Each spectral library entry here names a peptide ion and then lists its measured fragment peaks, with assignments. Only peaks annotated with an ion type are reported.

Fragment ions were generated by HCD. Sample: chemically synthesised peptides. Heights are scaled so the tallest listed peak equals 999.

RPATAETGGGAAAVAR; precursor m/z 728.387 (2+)
157.108/95 "y1-18"
175.119/148 "y1"
485.240/81 "b11^2+"
520.760/106 "b12^2+"
626.324/37 "b6"
719.385/365 "parent-18^2+"
719.876/999 "parent-17^2+"
830.453/63 "y10"
1030.521/35 "y12"
1111.546/63 "b13"
1210.622/51 "b14"
1281.654/86 "b15"
1299.657/117 "y15"
Reliability: near certain

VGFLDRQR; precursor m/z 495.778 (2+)
112.087/65 "R-17 immonium"
120.081/248 "F immonium"
157.097/94 "b2"
175.119/346 "y1"
303.178/157 "y2"
304.165/243 "b3"
344.200/70 "y5^2+"
409.220/179 "y6-17^2+"
417.251/56 "b4"
417.734/146 "y6^2+"
442.252/73 "y3-17"
446.243/262 "y7^2+"
459.279/641 "y3"
486.774/392 "parent-18^2+"
487.267/999 "parent-17^2+"
532.278/347 "b5"
557.280/285 "y4-17"
670.366/288 "b6-18"
688.380/126 "b6"
788.446/76 "a7"
816.436/218 "b7"
874.454/372 "y7-17"
Reliability: near certain